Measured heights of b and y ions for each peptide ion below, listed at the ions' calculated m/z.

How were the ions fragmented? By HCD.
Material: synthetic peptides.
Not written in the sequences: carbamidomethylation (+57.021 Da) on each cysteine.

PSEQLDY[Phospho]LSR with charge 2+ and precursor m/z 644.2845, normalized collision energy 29
• 175.119;29 <y1>
• 185.092;36 <b2>
• 262.151;26 <y2>
• 314.135;30 <b3>
• 375.235;25 <y3>
• 442.193;38 <b4>
• 487.721;4 <y7 2+>
• 555.277;18 <b5>
• 595.758;6 <y9 2+>
• 618.265;83 <y4>
• 670.304;15 <b6>
• 733.292;93 <y5>
• 846.376;93 <y6>
• 913.334;4 <b7>
• 974.434;17 <y7>
• 1103.477;44 <y8>
• 1190.509;100 <y9>

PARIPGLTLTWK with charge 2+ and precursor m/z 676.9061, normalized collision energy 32
• 147.113;60 <y1>
• 325.198;30 <b3>
• 333.192;100 <y2>
• 353.224;5 <b7 2+>
• 403.748;35 <b8 2+>
• 434.240;55 <y3>
• 438.282;25 <b4>
• 460.290;20 <b9 2+>
• 510.814;30 <b10 2+>
• 535.335;5 <b5>
• 547.324;15 <y4>
• 592.357;5 <b6>
• 648.372;10 <y5>
• 705.441;30 <b7>
• 806.488;45 <b8>
• 915.530;25 <y8>
• 919.572;55 <b9>
• 1020.620;95 <b10>
• 1028.614;10 <y9>
• 1206.699;30 <b11>

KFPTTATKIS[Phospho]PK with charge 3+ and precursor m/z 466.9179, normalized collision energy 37
• 147.113;84 <y1>
• 244.166;100 <y2>
• 276.171;21 <b2>
• 411.164;16 <y3>
• 438.253;5 <b8 2+>
• 524.248;11 <y4>
• 562.292;21 <y10 2+>
• 575.319;11 <b5>
• 646.356;16 <b6>
• 652.343;11 <y5>
• 753.391;26 <y6>
• 824.428;16 <y7>
• 925.475;21 <y8>
• 1026.523;16 <y9>

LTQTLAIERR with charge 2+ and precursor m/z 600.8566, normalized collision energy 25
• 175.119;39 <y1>
• 215.139;20 <b2>
• 331.220;100 <y2>
• 343.198;4 <b3>
• 379.238;3 <y6 2+>
• 429.761;3 <y7 2+>
• 444.245;9 <b4>
• 460.263;3 <y3>
• 493.791;14 <y8 2+>
• 544.315;15 <y9 2+>
• 557.329;9 <b5>
• 573.347;8 <y4>
• 628.366;14 <b6>
• 644.384;12 <y5>
• 741.451;9 <b7>
• 858.516;4 <y7>
• 870.493;17 <b8>
• 1026.594;24 <b9>

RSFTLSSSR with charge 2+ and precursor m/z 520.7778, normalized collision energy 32
• 175.119;62 <y1>
• 492.257;12 <b4>
• 605.341;25 <b5>
• 650.347;25 <y6>
• 692.373;25 <b6>
• 779.405;38 <b7>
• 797.415;38 <y7>
• 866.437;50 <b8>
• 884.447;100 <y8>

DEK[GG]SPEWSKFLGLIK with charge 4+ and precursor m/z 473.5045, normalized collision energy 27
• 147.113;17 <y1>
• 187.144;3 <y3 2+>
• 244.111;13 <b3 2+>
• 245.077;28 <b2>
• 260.197;8 <y2>
• 287.627;6 <b4 2+>
• 336.153;2 <b5 2+>
• 345.731;2 <y6 2+>
• 364.559;3 <y9 3+>
• 373.281;2 <y3>
• 400.675;2 <b6 2+>
• 409.779;5 <y7 2+>
• 430.302;21 <y4>
• 439.924;50 <y11 3+>
• 453.295;24 <y8 2+>
• 468.934;6 <y12 3+>
• 487.215;25 <b3>
• 543.386;8 <y5>
• 546.334;78 <y9 2+>
• 549.647;25 <y13 3+>
• 574.247;17 <b4>
• 610.856;19 <y10 2+>
• 659.382;100 <y11 2+>
• 690.455;19 <y6>
• 702.898;33 <y12 2+>
• 800.342;5 <b6>
• 818.550;6 <y7>
• 905.582;12 <y8>
• 1091.661;8 <y9>